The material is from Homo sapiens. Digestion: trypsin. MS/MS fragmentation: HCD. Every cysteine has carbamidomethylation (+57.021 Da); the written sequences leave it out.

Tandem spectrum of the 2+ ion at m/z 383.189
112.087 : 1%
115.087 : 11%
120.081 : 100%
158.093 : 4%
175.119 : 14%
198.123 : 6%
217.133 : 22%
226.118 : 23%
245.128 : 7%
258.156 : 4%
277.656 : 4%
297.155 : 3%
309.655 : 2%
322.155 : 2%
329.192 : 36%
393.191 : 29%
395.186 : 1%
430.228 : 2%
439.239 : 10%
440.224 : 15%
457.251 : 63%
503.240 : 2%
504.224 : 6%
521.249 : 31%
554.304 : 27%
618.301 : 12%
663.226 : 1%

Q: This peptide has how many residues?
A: It contains 6 residues.

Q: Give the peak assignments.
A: 120.081: immonium F; 457.251: y4-CH4SO+; 329.192: y3-CH4SO+; 521.249: y4+; 393.191: y3+; 554.304: y5-CH4SO+; 226.118: int. PQ; 217.133: a2+; 175.119: y1+; 618.301: y5+; 245.128: b2+; 198.123: int. PQ-CO; 504.224: y4-NH3+; 277.656: y5-CH4SO++; 258.156: y2-CH4SO+; 158.093: y1-NH3+; 297.155: int. PQA; 309.655: y5++; 503.240: y4-H2O+; 322.155: y2+; 112.087: immonium R-NH3

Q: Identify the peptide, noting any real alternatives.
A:
1. FPQAM(ox)R: almost certain

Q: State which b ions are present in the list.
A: b2.

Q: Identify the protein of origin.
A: Large ribosomal subunit protein mL46 (MRPL46, Q9H2W6), residues 217 to 222.

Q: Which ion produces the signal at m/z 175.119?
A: Assignment for m/z 175.119: y1+, i.e. the last residue (R), charge 1+.

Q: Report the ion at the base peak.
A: m/z 120.081 represents immonium F, namely the immonium ion of phenylalanine.